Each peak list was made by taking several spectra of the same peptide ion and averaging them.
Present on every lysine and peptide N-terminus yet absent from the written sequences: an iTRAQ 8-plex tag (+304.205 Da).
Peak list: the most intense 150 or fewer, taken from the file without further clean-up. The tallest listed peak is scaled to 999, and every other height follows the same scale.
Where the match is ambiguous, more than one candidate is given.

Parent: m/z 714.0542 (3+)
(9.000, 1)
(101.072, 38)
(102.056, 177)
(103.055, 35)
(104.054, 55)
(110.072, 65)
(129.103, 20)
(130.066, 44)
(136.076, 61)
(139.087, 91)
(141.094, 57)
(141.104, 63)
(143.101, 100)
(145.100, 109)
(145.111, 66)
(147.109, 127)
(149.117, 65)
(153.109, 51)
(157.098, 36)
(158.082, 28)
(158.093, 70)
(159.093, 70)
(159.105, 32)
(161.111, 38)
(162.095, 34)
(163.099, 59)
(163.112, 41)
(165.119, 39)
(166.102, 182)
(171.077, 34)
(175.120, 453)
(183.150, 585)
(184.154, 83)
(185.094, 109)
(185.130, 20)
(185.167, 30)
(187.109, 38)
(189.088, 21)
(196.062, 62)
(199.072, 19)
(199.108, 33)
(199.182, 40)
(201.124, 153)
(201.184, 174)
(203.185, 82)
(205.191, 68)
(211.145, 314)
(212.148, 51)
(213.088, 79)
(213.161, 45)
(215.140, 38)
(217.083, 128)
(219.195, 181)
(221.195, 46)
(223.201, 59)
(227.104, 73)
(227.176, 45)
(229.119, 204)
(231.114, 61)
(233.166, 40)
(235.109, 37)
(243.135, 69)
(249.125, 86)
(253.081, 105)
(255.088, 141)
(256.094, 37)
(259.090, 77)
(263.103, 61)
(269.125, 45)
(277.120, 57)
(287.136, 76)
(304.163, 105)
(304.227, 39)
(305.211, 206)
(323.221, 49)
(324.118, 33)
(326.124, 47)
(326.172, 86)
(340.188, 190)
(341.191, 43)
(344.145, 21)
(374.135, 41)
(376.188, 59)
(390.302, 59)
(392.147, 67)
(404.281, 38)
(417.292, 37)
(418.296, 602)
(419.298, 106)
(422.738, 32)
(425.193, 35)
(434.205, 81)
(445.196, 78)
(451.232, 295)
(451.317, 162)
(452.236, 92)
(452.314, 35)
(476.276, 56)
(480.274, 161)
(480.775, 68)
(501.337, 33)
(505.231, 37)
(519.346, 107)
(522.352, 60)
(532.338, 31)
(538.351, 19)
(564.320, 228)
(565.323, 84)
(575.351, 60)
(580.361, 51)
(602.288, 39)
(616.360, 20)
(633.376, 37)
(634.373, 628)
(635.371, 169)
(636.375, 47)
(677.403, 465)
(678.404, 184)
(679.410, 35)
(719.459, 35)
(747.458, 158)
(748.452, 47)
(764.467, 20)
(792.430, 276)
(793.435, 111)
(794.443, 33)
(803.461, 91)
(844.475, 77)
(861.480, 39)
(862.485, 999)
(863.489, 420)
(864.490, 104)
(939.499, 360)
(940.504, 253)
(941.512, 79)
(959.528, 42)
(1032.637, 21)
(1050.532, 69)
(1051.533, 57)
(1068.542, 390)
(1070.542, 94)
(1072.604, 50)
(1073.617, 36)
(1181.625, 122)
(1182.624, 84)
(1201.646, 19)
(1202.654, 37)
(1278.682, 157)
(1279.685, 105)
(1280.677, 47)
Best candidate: ITDLDPLEFDLLFER
Confidence: confident, 99%
Lower-ranked matches: n/a
Chemical formula: C92[13C]7H154N21[15N]O30
Protein match: DNA polymerase III subunit alpha (dnaE, P10443)
Order taken from the database: none
Marked peaks:
ion	m/z
imm. E	102.056
y1-NH3	158.093
y1	175.120
internal PL-CO	183.150
internal PL-CO 13C	184.154
internal DP-CO	185.094
internal TD-CO	189.088
internal TD-H2O	199.072
internal LL-CO	199.182
internal DL-CO	201.124
internal PL	211.145
internal PL 13C	212.148
internal DP	213.088
internal LE-CO	215.140
internal TD	217.083
internal LL	227.176
internal DL	229.119
internal FD-CO	235.109
internal LE	243.135
internal EF-CO	249.125
internal FD	263.103
internal EF	277.120
y2-NH3	287.136
y2	304.163
cleaved tag	305.211
internal LDP	326.172
internal PLE	340.188
internal PLE 13C	341.191
internal DLD	344.145
internal EFD-H2O	374.135
internal FDL	376.188
a1	390.302
internal EFD	392.147
b1	418.296
b1 13C	419.298
y3-NH3	434.205
internal TDLD	445.196
y3	451.232
y3 13C	452.236
b2-H2O	501.337
internal LEFD	505.231
b2	519.346
y4	564.320
y4 13C	565.323
internal PLEFD	602.288
b3-H2O	616.360
b3	634.373
b3 13C	635.371
b3 13C2	636.375
y5	677.403
y5 13C	678.404
y5 13C2	679.410
a4	719.459
b4	747.458
b4 13C	748.452
y6	792.430
y6 13C	793.435
y6 13C2	794.443
b5-H2O	844.475
b5	862.485
b5 13C	863.489
b5 13C2	864.490
y7	939.499
y7 13C	940.504
y7 13C2	941.512
y8-H2O	1050.532
y8-H2O 13C	1051.533
y8	1068.542
y9	1181.625
y9 13C	1182.624
y10	1278.682
y10 13C	1279.685
y10 13C2	1280.677

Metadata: The origin of the sample is Escherichia coli. Fragmentation was carried out by HCD.